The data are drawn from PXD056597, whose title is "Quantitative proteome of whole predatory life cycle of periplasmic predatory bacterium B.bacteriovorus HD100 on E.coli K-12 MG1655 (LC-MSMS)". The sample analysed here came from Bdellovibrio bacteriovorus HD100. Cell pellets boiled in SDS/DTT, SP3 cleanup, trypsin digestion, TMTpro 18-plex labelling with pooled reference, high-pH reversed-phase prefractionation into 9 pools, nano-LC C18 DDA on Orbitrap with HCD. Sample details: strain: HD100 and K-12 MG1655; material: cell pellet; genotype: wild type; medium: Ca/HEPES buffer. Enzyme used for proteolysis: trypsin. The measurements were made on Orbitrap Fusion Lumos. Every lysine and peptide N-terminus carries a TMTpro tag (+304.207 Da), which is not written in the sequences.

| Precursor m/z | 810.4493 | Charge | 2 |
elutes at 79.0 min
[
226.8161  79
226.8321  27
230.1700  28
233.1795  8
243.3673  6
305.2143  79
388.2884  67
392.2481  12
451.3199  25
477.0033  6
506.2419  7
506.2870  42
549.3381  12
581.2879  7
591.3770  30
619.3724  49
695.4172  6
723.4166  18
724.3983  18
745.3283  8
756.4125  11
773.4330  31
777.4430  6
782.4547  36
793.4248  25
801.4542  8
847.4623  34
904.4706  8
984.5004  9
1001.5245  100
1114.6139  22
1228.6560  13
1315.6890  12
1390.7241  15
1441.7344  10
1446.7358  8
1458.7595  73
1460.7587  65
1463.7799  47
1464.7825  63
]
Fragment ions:
305.2143	cleaved tag
392.2481	b1
506.2870	b2
591.3770	a3
619.3724	b3
756.4125	y7-NH3
773.4330	y7
801.4542	p-H2O 2+
847.4623	b5
904.4706	y8
984.5004	y9-NH3
1001.5245	y9
1114.6139	b8
1228.6560	y11
Putative peptide: SNIPMPLGMVTR (0.99)
Mass error: -1.2 ppm | Share of listed intensity explained: 40% | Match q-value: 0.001 | Source protein: Two-component system sensor histidine kinase/response regulator, hybrid ('one-component system') (afsQ, Q6MHL4) | Position in protein: 159-170 | Measured neutral mass: 1618.884 Da | Residues whose order the peaks leave open: P6-G8, M9-R12